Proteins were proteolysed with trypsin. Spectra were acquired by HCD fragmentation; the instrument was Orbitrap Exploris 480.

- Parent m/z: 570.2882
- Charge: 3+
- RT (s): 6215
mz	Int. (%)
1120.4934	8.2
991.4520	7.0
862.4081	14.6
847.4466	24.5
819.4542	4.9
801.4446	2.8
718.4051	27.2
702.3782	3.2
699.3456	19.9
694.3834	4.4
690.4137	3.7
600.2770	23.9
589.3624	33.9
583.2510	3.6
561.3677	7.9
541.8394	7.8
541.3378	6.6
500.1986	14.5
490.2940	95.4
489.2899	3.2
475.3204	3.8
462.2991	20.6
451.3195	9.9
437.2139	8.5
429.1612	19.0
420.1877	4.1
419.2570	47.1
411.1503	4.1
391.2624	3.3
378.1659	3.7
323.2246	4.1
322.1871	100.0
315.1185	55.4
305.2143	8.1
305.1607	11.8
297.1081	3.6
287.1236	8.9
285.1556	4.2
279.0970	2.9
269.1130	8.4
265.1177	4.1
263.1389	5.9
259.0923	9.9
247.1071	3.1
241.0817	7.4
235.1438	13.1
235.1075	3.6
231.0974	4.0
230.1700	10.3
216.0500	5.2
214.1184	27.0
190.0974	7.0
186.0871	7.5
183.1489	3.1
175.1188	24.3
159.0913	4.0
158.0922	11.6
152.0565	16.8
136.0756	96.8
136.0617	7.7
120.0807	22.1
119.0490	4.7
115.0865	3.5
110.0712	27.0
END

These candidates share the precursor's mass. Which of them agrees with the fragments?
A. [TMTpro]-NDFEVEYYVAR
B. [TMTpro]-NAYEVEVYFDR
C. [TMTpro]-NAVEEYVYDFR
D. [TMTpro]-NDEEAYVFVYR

C, i.e. [TMTpro]-NAVEEYVYDFR. Matches (b and y ions) = 2 for A, 6 for B, 13 for C and 2 for D.

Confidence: almost certain
Annotation:
- 120.0807: imm F
- 136.0756: imm Y
- 158.0922: y1-NH3
- 175.1188: y1
- 231.0974: internal EE-CO
- 235.1438: internal YV-CO
- 241.0817: internal EE-H2O
- 259.0923: internal EE
- 263.1389: internal YV
- 279.0970: internal YD
- 305.1607: y2-NH3
- 305.2143: intact tag
- 322.1871: y2
- 378.1659: internal VYD
- 391.2624: a1
- 419.2570: b1
- 420.1877: y3-NH3
- 437.2139: y3
- 462.2991: a2
- 490.2940: b2
- 561.3677: a3
- 583.2510: y4-NH3
- 589.3624: b3
- 600.2770: y4
- 690.4137: a4
- 699.3456: y5
- 718.4051: b4
- 819.4542: a5
- 847.4466: b5
- 862.4081: y6
- 991.4520: y7
- 1120.4934: y8